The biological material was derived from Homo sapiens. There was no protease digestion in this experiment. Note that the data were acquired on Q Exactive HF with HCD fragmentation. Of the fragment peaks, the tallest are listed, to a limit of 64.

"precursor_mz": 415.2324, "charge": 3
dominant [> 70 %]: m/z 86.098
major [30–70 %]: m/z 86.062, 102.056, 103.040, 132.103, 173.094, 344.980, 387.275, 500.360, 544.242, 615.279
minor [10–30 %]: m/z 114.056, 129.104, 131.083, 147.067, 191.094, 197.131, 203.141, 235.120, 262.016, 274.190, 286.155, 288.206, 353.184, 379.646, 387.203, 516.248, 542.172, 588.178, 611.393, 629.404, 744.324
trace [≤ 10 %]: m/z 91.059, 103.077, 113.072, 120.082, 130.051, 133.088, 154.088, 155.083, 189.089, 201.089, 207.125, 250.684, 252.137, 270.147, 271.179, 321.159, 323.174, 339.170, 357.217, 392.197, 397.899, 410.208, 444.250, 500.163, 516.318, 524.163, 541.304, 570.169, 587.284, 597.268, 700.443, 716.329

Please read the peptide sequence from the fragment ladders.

Precursor m/z = 415.2324, charge = 3+, neutral mass = 1242.675 Da.

y-ion ladder, read starting at the C-terminus, from H2O plus a proton (19.018):
y1 132.103: +113.085 = L/I
y2 288.206: +156.103 = R
y3 387.275: +99.069 = V
y4 500.360: +113.085 = L/I
y5 629.404: +129.044 = E
y6 700.443: +71.039 = A
Gap from the last y ion to MH+: 543.24 = residues left unassigned

b ladder from the N-terminus, baseline proton = 1.007:
b2 286.155: +285.148 = a gap, perhaps E + R, or V + W
b4 544.242: +258.087 = a gap consistent with E + E
b5 615.279: +71.037 = A
b6 744.324: +129.045 = E

Combined: [285.148][258.087]AELVRL. These steps give only the mass of each gap. L stands for leucine or isoleucine, which have the same mass.

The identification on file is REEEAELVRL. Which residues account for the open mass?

RE accounts for the 285.148 gap (calc. 285.144).
EE accounts for the 258.087 gap (calc. 258.085).
The peptide's calculated mass is 1242.657 Da.

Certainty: confident
Assigned peaks:
ion	m/z
immonium L/I	86.098
immonium E	102.056
y1	132.103
internal EA-CO	173.094
internal EA	201.089
y4²⁺	250.684
y2-NH3	271.179
b2	286.155
y2	288.206
a3	387.203
y3	387.275
y4	500.360
a4	516.248
b4	544.242
a5	587.284
b5-H2O	597.268
y5-H2O	611.393
b5	615.279
y5	629.404
y6	700.443
a6	716.329
b6	744.324